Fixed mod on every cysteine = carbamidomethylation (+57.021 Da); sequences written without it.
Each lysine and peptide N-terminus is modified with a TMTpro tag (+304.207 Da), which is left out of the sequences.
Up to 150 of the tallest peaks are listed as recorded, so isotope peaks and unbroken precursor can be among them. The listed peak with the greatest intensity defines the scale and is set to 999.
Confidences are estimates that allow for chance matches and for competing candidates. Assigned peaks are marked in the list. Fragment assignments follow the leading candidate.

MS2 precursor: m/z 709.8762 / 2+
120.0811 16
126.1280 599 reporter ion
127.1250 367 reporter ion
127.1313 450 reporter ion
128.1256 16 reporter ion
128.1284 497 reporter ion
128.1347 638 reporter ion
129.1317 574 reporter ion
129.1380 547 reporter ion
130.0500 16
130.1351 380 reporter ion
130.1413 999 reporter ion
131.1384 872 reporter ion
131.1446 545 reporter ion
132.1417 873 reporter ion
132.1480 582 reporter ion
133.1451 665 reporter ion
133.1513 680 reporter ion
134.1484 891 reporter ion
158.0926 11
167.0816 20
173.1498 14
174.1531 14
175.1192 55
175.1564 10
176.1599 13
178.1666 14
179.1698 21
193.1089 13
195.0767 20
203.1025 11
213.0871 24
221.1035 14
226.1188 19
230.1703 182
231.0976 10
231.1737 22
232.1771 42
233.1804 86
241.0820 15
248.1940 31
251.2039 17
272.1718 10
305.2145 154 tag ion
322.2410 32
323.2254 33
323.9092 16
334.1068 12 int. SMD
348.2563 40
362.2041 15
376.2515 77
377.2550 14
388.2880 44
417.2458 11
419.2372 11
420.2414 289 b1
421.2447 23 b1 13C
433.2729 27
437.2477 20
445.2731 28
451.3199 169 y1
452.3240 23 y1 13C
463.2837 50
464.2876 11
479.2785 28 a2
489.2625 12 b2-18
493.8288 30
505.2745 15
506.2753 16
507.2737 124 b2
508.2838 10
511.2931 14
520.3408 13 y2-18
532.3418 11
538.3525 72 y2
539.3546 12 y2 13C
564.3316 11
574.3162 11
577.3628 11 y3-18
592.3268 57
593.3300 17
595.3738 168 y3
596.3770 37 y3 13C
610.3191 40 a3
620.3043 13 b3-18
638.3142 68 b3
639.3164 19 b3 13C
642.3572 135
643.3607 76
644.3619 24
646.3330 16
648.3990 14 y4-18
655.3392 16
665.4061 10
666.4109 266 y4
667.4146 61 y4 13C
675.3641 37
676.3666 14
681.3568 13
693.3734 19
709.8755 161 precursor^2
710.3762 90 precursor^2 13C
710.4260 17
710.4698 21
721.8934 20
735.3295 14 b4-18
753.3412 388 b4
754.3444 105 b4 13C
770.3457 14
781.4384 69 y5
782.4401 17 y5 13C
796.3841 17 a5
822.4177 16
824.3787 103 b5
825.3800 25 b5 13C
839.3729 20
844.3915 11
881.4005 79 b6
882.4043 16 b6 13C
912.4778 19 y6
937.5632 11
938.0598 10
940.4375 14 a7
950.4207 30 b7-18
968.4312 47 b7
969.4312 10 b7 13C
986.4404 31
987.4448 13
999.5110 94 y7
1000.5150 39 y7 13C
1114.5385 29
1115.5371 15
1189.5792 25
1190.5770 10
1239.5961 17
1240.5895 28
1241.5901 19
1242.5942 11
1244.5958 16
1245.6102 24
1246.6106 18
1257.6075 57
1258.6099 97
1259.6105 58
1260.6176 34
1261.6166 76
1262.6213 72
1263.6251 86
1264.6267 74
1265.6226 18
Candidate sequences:
1. DSMDAGSK (very strong)
Bond coverage: 7 of 7; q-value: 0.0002; Taxon: Rattus norvegicus

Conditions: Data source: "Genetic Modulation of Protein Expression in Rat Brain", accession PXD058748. Sample source (organism): Rattus norvegicus. Sample details: material: whole brain. The peptides result from digestion with trypsin. Which instrument and fragmentation? Orbitrap Fusion and HCD.